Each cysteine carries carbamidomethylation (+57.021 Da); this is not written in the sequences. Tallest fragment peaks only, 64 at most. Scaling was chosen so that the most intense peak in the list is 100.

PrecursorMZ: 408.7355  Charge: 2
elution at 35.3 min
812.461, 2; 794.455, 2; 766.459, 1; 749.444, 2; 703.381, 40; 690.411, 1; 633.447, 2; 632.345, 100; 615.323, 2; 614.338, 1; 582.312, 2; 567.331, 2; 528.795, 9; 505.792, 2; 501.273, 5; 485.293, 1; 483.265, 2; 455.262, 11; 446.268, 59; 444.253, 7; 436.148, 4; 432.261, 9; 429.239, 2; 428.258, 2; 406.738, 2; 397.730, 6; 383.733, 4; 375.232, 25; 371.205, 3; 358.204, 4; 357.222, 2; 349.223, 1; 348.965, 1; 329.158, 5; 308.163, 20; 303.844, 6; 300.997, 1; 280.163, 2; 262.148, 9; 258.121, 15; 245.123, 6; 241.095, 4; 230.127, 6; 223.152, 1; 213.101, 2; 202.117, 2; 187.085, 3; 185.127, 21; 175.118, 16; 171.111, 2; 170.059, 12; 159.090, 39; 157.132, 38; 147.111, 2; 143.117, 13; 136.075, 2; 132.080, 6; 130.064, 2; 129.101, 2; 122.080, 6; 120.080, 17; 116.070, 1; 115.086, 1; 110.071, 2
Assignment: IAWALSR [high]
Modified residues: none
Chemical formula: C38H61N11O9
Precursor mass error: -10.9 ppm
Precursor neutral mass: 815.456 Da
Stretches of unproven order: none
Ion assignments: 157.132 (a2), 159.090 (immonium W), 175.118 (y1), 185.127 (b2), 230.127 (internal AW-28), 245.123 (y2-17), 258.121 (internal AW), 262.148 (y2), 308.163 (y5-17(2+)), 329.158 (internal AWA), 357.222 (y3-18), 358.204 (y3-17), 371.205 (b3), 375.232 (y3), 428.258 (y4-18), 429.239 (y4-17), 446.268 (y4), 614.338 (y5-18), 615.323 (y5-17), 632.345 (y5), 703.381 (y6)

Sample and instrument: Source species: Homo sapiens. Protein digestion was performed with trypsin. MS2 fragmentation method: HCD.